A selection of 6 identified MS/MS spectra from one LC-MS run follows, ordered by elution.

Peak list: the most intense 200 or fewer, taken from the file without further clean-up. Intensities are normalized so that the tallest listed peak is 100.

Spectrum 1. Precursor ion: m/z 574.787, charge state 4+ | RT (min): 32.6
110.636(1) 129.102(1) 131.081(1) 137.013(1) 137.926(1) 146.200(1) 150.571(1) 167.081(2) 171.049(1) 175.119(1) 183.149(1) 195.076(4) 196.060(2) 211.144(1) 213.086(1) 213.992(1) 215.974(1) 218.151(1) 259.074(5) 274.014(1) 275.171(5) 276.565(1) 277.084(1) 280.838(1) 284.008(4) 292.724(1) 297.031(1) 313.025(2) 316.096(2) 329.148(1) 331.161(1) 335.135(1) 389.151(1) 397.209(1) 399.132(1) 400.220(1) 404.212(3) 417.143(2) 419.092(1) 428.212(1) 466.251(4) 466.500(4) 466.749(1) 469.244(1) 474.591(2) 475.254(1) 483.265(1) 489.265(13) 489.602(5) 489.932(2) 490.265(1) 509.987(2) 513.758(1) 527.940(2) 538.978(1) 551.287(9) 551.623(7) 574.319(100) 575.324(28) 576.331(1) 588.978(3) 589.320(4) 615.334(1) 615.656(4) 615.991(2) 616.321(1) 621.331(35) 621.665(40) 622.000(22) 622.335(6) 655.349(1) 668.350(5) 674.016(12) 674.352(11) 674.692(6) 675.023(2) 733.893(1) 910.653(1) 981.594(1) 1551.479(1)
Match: EM[+15.9949]GTPLADTPTRPVTRHGGMR (90%)
Peak annotations: 175.119 y1 +R, 489.265 y13^3+, 551.287 y15^3+ +AD, 588.978 y16^3+ +L, 621.331 y17^3+ +P, 674.016 y19^3+ +GT, 277.084 b2 +EM[+15.9949], 213.086 b2-CH4SO, 259.074 b2-H2O, 316.096 b3-H2O, 417.143 b4-H2O, 183.149 internal-PL-CO, 211.144 internal-PL, 397.209 internal-PLAD, 489.602 y13^3+ M+1, 489.932 y13^3+ M+2, 490.265 y13^3+ M+3, 551.623 y15^3+ M+1, 621.665 y17^3+ M+1, 622.000 y17^3+ M+2, 622.335 y17^3+ M+3, 674.352 y19^3+ M+1, 674.692 y19^3+ M+2, 675.023 y19^3+ M+3

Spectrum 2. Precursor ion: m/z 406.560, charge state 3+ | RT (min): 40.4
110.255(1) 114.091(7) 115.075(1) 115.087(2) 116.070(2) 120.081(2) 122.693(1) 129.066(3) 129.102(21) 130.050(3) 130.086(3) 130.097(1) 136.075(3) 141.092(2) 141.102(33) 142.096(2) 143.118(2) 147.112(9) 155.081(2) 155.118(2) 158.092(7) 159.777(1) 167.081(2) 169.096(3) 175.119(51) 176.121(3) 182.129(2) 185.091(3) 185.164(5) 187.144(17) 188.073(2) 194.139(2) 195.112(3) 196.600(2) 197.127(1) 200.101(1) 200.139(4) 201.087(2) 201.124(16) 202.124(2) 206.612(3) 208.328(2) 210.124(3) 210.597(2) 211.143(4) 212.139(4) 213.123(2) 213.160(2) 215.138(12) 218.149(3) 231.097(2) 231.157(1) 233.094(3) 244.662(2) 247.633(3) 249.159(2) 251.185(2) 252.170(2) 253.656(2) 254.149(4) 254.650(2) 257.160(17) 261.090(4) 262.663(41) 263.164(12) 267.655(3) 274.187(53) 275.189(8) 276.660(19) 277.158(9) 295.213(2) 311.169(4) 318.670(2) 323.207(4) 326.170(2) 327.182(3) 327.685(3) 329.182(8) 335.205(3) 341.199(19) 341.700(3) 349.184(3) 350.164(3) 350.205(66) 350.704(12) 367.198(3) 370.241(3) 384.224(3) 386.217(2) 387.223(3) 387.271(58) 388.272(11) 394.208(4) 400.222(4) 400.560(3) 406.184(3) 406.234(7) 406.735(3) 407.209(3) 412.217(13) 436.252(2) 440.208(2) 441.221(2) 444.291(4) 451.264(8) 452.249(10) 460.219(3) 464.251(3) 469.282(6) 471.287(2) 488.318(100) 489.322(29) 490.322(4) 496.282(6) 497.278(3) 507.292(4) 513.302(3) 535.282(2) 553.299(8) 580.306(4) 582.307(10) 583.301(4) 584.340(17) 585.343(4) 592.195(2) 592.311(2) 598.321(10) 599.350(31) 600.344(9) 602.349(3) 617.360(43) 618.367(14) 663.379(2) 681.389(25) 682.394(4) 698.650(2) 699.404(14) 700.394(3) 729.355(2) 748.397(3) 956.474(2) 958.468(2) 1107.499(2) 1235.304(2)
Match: [+42.0106]-VKAEMETLVR (90%)
Peak annotations: 175.119 y1 +R, 274.187 y2 +V, 387.271 y3 +L, 194.139 y3^2+, 488.318 y4 +T, 244.662 y4^2+, 617.360 y5 +E, 748.397 y6 +M, 158.092 y1-NH3, 257.160 y2-NH3, 370.241 y3-NH3, 471.287 y4-NH3, 599.350 y5-H2O, 252.170 b2-H2O, 323.207 b3-H2O, 452.249 b4-H2O, 114.091 a1, 185.164 internal-LV-CO, 187.144 internal-TL-CO, 197.127 internal-TL-H2O, 200.139 internal-KA, 201.087 internal-AE, 213.160 internal-LV, 215.138 internal-TL, 231.097 internal-ET, 233.094 internal-EM-CO, 261.090 internal-EM, 311.169 internal-KAE-H2O, 329.182 internal-KAE, 460.219 internal-KAEM, 176.121 y1 M+1, 275.189 y2 M+1, 388.272 y3 M+1, 489.322 y4 M+1, 490.322 y4 M+2, 618.367 y5 M+1

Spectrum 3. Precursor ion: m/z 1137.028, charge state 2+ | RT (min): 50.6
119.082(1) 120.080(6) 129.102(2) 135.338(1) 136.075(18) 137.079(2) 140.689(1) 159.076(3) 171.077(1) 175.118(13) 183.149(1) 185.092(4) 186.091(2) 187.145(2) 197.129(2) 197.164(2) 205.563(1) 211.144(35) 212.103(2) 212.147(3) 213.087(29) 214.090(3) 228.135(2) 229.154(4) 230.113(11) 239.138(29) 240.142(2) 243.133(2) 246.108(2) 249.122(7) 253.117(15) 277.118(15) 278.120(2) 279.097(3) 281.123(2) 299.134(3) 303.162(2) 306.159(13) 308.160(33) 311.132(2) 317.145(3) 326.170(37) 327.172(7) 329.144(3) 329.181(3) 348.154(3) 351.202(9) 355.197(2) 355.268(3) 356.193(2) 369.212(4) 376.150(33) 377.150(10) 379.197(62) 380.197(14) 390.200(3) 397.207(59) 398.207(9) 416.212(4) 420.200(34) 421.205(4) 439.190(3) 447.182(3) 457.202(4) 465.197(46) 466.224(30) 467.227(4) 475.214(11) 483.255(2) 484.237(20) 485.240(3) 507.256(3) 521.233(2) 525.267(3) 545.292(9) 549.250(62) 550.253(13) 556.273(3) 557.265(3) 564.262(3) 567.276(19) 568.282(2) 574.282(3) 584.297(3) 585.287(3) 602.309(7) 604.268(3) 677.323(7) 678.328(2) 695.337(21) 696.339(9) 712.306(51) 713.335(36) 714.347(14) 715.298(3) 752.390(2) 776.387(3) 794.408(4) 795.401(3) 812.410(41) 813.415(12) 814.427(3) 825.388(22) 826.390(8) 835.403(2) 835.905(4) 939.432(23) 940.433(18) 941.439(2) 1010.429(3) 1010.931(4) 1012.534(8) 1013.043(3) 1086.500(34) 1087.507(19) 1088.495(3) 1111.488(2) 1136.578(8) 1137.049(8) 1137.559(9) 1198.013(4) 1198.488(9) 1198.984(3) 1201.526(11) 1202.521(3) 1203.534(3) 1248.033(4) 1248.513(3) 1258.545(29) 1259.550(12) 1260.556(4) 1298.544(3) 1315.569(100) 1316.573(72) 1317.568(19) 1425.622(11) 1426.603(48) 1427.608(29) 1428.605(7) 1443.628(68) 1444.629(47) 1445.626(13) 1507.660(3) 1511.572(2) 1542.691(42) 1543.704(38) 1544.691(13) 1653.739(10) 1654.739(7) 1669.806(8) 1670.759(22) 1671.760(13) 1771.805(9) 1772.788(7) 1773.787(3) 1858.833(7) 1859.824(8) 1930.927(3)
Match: [+42.0106]-TISASTQVQGGDFNLYENMR (99%)
Peak annotations: 175.118 y1 +R, 306.159 y2 +M, 420.200 y3 +N, 712.306 y5 +YE, 825.388 y6 +L, 939.432 y7 +N, 1086.500 y8 +F, 1201.526 y9 +D, 1258.545 y10 +G, 1315.569 y11 +G, 1443.628 y12 +Q, 1542.691 y13 +V, 1670.759 y14 +Q, 1771.805 y15 +T, 1858.833 y16 +S, 1298.544 y11-NH3, 1425.622 y12-H2O, 1426.603 y12-NH3, 1653.739 y14-NH3, 239.138 b2-H2O, 326.170 b3-H2O, 397.207 b4-H2O, 484.237 b5-H2O, 585.287 b6-H2O, 812.410 b8-H2O, 229.154 a2, 159.076 internal-SA, 212.103 internal-TQ-H2O, 228.135 internal-QV, 230.113 internal-TQ, 246.108 internal-SAS, 299.134 internal-STQ-H2O, 317.145 internal-STQ, 329.181 internal-TQV, 356.193 internal-QVQ, 416.212 internal-STQV, 120.080 F immonium, 136.075 Y immonium, 137.079 Y immonium M+1, 240.142 b2-H2O M+1, 327.172 b3-H2O M+1, 398.207 b4-H2O M+1, 421.205 y3 M+1, 485.240 b5-H2O M+1, 813.415 b8-H2O M+1, 826.390 y6 M+1, 940.433 y7 M+1, 941.439 y7 M+2, 1087.507 y8 M+1, 1202.521 y9 M+1, 1203.534 y9 M+2, 1259.550 y10 M+1, 1260.556 y10 M+2, 1316.573 y11 M+1, 1317.568 y11 M+2, 1427.608 y12-NH3 M+1, 1428.605 y12-NH3 M+2, 1444.629 y12 M+1, 1445.626 y12 M+2, 1543.704 y13 M+1, 1654.739 y14-NH3 M+1, 1671.760 y14 M+1, 1859.824 y16 M+1

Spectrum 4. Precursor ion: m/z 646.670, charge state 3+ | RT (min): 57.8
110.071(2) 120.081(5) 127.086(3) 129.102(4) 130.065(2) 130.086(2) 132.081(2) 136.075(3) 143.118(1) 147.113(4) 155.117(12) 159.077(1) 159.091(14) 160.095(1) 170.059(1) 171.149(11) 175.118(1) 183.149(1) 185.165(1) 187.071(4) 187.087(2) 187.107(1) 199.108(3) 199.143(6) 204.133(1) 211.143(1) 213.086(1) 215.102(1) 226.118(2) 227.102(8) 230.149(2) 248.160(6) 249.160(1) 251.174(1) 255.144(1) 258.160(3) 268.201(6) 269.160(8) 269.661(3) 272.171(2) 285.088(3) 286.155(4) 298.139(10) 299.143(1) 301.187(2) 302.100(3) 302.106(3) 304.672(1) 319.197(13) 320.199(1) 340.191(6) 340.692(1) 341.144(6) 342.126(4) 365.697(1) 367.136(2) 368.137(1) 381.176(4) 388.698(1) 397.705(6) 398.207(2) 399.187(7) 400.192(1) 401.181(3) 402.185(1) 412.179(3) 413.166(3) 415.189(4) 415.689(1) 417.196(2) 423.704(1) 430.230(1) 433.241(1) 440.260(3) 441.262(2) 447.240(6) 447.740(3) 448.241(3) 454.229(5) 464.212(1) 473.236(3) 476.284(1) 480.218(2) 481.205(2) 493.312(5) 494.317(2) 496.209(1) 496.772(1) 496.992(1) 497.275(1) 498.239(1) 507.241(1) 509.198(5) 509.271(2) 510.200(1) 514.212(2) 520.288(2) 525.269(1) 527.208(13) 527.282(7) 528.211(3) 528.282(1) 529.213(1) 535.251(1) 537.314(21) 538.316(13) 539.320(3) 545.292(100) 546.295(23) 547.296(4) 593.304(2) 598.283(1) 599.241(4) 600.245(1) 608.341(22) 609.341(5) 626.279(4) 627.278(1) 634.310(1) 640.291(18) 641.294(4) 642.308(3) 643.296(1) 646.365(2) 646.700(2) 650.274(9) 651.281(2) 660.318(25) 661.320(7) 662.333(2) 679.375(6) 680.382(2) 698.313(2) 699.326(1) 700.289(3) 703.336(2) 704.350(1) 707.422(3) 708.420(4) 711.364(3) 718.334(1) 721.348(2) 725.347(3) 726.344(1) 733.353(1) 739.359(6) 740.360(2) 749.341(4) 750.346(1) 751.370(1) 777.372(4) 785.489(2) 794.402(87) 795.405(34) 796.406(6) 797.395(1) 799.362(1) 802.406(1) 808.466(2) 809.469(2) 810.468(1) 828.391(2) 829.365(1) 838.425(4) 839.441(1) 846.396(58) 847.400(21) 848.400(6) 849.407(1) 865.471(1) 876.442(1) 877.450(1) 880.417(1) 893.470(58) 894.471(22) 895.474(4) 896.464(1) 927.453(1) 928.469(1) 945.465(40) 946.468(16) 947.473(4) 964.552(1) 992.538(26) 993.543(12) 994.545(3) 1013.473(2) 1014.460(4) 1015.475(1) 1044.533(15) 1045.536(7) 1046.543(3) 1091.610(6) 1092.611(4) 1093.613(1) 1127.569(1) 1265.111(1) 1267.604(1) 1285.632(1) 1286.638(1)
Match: [+42.0106]-IIPGADADVVVWDPEATK (90%)
Peak annotations: 147.113 y1 +K, 248.160 y2 +T, 319.197 y3 +A, 545.292 y5 +PE, 660.318 y6 +D, 846.396 y7 +W, 423.704 y7^2+, 945.465 y8 +V, 473.236 y8^2+, 1044.533 y9 +V, 129.102 y1-H2O, 130.086 y1-NH3, 230.149 y2-H2O, 301.187 y3-H2O, 430.230 y4-H2O, 527.282 y5-H2O, 642.308 y6-H2O, 643.296 y6-NH3, 828.391 y7-H2O, 829.365 y7-NH3, 415.189 y7-NH3^2+, 927.453 y8-H2O, 251.174 b2-H2O, 476.284 b5-H2O, 777.372 b8-H2O, 876.442 b9-H2O, 226.118 internal-PGA, 298.139 internal-PEA, 302.100 internal-DAD, 341.144 internal-PGAD, 342.126 internal-DPE, 399.187 internal-PEAT, 401.181 internal-VWD, 412.179 internal-PGADA, 413.166 internal-DPEA, 527.208 internal-PGADAD, 528.211 internal-WDPE, 159.091 W immonium, 160.095 W immonium M+1, 299.143 internal-PEA M+1, 320.199 y3 M+1, 400.192 internal-PEAT M+1, 402.185 internal-VWD M+1, 415.689 y7-NH3^2+ M+1, 528.282 y5-H2O M+1, 529.213 internal-WDPE M+1, 546.295 y5 M+1, 547.296 y5 M+2, 661.320 y6 M+1, 847.400 y7 M+1, 848.400 y7 M+2, 849.407 y7 M+3, 877.450 b9-H2O M+1, 946.468 y8 M+1, 947.473 y8 M+2, 1045.536 y9 M+1, 1046.543 y9 M+2

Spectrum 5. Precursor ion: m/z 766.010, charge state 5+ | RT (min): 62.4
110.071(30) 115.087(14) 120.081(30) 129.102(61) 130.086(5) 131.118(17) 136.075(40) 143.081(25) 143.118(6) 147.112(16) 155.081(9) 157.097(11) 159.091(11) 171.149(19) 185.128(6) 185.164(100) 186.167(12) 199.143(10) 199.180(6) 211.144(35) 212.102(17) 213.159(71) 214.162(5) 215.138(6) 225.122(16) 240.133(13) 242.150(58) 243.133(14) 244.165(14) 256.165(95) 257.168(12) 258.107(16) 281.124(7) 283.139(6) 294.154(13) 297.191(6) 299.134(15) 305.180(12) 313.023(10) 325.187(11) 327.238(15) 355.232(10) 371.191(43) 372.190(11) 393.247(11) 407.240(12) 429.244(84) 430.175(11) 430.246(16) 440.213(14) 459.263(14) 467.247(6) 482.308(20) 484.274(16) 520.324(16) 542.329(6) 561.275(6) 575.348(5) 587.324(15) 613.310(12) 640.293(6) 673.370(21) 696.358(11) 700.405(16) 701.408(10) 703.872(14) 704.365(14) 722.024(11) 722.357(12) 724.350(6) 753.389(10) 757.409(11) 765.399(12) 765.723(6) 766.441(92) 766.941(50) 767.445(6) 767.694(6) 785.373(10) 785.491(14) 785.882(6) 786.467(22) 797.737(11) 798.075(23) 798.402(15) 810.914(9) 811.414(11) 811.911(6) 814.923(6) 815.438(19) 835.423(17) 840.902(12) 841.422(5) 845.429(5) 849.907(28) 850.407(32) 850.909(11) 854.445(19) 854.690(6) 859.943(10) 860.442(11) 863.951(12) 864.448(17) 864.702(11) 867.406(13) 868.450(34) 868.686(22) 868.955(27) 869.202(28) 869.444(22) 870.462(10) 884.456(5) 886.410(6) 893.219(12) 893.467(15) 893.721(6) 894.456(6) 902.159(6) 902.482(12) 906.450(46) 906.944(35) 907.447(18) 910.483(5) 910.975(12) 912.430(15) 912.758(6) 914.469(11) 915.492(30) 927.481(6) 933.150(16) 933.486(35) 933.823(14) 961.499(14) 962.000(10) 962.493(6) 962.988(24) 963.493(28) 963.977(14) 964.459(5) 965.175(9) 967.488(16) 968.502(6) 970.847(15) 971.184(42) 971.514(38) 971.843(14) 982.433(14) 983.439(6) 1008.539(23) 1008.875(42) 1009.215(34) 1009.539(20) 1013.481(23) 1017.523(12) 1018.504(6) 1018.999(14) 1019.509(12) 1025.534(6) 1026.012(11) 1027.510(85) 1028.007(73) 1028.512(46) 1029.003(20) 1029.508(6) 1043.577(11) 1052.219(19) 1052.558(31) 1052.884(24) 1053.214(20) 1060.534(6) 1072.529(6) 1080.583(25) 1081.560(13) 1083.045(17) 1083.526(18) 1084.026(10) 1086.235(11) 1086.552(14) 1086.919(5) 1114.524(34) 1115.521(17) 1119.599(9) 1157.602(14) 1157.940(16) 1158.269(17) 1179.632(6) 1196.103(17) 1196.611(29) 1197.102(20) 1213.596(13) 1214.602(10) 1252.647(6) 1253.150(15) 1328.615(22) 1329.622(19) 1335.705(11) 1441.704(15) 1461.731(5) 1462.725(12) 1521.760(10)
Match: AALVGGTTMIIGHVLPDKETSLVDAYEKC[+57.0215]RGLADPK (90%)
Peak annotations: 147.112 y1 +K, 244.165 y2 +P, 811.414 y14^2+, 1196.611 y21^2+, 798.075 y21^3+, 1253.150 y22^2+ +L, 914.469 y24^3+ +HV, 933.486 y25^3+ +G, 971.184 y26^3+ +I, 1086.235 y29^3+ +TMI, 143.081 b2 +AA, 256.165 b3 +L, 355.232 b4 +V, 915.492 b10, 970.847 b28^3+, 129.102 y1-H2O, 130.086 y1-NH3, 1081.560 y19-H2O^2+, 115.087 a2, 327.238 a4, 242.150 internal-GLA, 294.154 internal-GHV, 407.240 internal-IGHV, 459.263 internal-TMII, 110.071 H immonium, 136.075 Y immonium, 257.168 b3 M+1, 798.402 y21^3+ M+1, 811.911 y14^2+ M+1, 933.823 y25^3+ M+1, 971.514 y26^3+ M+1, 971.843 y26^3+ M+2

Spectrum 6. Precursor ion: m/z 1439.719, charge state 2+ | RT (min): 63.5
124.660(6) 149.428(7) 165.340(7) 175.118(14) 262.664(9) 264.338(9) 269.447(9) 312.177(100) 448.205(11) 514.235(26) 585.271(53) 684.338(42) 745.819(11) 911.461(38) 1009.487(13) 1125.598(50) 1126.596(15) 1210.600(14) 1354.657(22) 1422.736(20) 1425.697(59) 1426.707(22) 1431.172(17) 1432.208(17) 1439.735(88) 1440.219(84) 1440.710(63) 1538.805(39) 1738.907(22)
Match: LDTNTSTYLMSLLANDTLNIVASDHR (90%)
Peak annotations: 175.118 y1 +R, 312.177 y2 +H, 514.235 y4 +SD, 585.271 y5 +A, 684.338 y6 +V, 911.461 y8 +NI, 1125.598 y10 +TL, 1354.657 y12 +ND, 1425.697 y13 +A, 1538.805 y14 +L, 1738.907 y16 +SL, 1009.487 b9, 1431.172 p-NH3^2+, 1126.596 y10 M+1, 1426.707 y13 M+1

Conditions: Origin (species): Homo sapiens. The protease used was trypsin. Fragmentation mode: HCD.